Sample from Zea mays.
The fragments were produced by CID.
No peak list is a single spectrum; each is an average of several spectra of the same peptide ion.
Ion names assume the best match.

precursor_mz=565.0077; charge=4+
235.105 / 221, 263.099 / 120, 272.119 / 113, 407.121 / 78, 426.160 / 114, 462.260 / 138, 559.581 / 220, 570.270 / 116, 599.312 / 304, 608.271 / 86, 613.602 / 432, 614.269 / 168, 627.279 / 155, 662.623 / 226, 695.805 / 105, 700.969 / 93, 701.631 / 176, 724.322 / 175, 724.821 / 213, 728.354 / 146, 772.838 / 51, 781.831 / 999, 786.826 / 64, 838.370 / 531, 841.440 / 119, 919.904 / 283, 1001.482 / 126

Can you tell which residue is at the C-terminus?
Arginine (R).

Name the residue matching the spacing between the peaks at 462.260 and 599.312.
The match is histidine (H): gap 137.052, residue mass 137.059.

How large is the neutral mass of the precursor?
Take the m/z, subtract 1.00728, multiply what remains by 4, and you get 2256.002 Da.

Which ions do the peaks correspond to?
y4 = 462.260; y5 = 599.312; y6 = 728.354; y7 = 841.440; y8 = 1001.482; y10 2+ = 627.279; y11 2+ = 695.805; y12 2+ = 724.322; y13 2+ = 781.831; y14 2+ = 838.370; y15 2+ = 919.904; y15 3+ = 613.602; y16 3+ = 662.623; y17 3+ = 700.969; b3 = 272.119; y13-H2O 2+ = 772.838; int. DF-CO = 235.105; int. DF = 263.099; int. DFY = 426.160; y12 2+ M+1 = 724.821

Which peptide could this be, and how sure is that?
GVDFYIN(+0.98)GHDHC(+57.02)LEHISSR, secure, 99%

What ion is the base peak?
The peak at m/z 781.831 is assigned to y13 2+, which represents the last 13 residues (NGHDHCLEHISSR), charge 2+.

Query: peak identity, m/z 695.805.
The peak at m/z 695.805 is y11 2+: the last 11 residues (HDHCLEHISSR), charge 2+.